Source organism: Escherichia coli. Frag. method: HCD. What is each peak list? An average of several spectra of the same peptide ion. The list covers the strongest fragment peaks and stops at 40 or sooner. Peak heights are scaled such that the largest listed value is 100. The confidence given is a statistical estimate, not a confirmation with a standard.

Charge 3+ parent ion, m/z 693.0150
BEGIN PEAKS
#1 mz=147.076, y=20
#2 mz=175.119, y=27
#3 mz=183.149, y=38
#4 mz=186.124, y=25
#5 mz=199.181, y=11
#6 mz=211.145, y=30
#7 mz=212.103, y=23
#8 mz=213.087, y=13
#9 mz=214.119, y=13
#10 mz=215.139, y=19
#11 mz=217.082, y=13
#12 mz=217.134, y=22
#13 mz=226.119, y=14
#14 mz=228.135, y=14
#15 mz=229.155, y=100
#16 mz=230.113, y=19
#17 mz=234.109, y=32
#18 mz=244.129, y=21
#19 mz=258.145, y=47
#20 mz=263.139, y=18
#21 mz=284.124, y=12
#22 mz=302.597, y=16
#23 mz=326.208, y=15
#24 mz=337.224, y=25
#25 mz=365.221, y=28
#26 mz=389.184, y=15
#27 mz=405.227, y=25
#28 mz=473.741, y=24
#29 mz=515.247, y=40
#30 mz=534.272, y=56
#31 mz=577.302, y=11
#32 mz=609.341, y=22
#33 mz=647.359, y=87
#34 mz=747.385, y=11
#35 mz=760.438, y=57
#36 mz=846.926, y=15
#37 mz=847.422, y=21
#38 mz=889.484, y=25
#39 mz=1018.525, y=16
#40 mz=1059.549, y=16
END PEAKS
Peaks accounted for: 175.12 is y1 +R | 405.23 is y3 +VM | 534.27 is y4 +E | 647.36 is y5 +I | 760.44 is y6 +I | 889.48 is y7 +E | 1018.53 is y8 +E | 258.15 is b3 +SGL | 389.18 is b4 +M | 228.14 is internal-GLG
Top hit: SGLMVGLGETNEEIIEVMR
Reliability: 99%
Mods: none
Chemical formula: C87H149N23O31S2
Calculated monoisotopic mass: 2076.0231 Da
Residues whose order the peaks leave open: S1-L3, V5-N11, V17-M18